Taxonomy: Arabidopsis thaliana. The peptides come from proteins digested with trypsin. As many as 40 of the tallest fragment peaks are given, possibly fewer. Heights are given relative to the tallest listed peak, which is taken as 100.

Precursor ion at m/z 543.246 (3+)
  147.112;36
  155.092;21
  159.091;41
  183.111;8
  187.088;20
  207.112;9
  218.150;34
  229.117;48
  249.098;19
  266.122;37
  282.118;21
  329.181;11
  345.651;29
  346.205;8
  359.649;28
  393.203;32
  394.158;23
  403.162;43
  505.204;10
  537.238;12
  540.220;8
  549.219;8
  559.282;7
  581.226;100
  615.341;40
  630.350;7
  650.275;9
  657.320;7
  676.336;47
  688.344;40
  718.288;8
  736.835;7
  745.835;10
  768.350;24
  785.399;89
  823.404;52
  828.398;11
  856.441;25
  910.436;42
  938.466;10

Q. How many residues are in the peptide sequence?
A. A total of 14 residues.

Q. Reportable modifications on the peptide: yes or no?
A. No, none to report.

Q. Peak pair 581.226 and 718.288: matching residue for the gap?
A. Taking the difference yields 137.062, in agreement with histidine (H), residue mass 137.059.

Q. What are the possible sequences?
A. HQEADHSFGSWQAK (99%)

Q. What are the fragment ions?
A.
- y1, 147.112
- W immonium, 159.091
- y2, 218.150
- b2-NH3, 249.098
- b2, 266.122
- b5-H2O^2, 282.118
- y3-NH3, 329.181
- y3, 346.205
- b6^2, 359.649
- b7-H2O^2, 394.158
- b7^2, 403.162
- b9^2, 505.204
- precursor-H2O^3, 537.238
- b5, 581.226
- y6, 676.336
- b6, 718.288
- y13-H2O^2, 736.835
- y13^2, 745.835
- y7, 823.404
- y8, 910.436